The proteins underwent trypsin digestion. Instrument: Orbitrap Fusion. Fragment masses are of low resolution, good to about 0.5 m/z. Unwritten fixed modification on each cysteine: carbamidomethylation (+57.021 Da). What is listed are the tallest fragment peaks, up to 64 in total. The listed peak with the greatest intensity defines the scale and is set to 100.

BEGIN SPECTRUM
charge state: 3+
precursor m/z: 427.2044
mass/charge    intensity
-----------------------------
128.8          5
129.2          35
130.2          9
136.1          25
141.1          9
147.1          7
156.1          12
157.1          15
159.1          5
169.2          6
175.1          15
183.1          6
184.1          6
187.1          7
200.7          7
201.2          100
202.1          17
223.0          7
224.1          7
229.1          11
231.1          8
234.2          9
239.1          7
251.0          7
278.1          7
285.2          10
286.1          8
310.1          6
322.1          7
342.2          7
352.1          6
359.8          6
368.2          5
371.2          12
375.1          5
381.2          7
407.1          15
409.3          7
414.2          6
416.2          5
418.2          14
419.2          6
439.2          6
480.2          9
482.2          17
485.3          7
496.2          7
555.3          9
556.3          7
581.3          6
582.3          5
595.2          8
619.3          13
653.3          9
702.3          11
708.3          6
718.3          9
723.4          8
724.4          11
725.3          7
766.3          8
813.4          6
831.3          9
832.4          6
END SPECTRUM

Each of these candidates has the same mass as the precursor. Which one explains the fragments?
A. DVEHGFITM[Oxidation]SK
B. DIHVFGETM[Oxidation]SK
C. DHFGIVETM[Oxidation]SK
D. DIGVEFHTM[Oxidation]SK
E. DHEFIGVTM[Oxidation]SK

DIGVEFHTM[Oxidation]SK (D). Matched ions (b and y): 7 for A, 7 for B, 8 for C, 10 for D and 7 for E.

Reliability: confident, 99%
Assignments:
129.2,y1-H2O+
147.1,y1+
201.2,a2+
229.1,b2+
234.2,y2+
310.1,y5++
381.2,y3+
482.2,y4+
619.3,y5+
766.3,y6+